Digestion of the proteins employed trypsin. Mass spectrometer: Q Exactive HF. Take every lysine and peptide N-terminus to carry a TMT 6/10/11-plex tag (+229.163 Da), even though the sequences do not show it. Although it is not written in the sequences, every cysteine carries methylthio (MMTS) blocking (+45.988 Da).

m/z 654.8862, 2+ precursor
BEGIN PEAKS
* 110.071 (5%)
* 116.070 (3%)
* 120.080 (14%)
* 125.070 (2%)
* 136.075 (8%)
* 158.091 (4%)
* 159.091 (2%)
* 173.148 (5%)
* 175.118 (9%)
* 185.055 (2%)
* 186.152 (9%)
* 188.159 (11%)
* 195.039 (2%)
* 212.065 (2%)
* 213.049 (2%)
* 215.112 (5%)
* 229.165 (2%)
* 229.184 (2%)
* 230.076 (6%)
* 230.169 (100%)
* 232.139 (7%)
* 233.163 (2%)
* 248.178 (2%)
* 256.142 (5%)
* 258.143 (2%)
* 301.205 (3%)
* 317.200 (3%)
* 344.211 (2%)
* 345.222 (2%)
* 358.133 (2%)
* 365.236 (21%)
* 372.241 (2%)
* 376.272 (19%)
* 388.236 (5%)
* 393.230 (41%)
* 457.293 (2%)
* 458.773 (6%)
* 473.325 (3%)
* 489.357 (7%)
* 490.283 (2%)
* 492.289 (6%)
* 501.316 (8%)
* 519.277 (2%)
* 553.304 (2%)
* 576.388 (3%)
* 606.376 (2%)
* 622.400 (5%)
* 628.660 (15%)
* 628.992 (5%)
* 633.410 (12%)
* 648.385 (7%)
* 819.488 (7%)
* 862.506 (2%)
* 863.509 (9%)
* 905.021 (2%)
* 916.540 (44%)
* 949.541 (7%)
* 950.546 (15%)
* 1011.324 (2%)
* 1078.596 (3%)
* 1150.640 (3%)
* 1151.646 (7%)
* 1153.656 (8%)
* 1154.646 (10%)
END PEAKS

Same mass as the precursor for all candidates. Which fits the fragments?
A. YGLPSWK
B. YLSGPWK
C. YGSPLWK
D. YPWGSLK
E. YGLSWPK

Best fit: D

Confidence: 99%
Labelled peaks: 136.075 -> imm Y, 159.091 -> imm W, 230.169 -> whole tag, 258.143 -> int(GSL), 365.236 -> a1, 376.272 -> y1, 393.230 -> b1, 458.773 -> y6(2+), 489.357 -> y2, 490.283 -> b2, 576.388 -> y3, 633.410 -> y4, 819.488 -> y5, 916.540 -> y6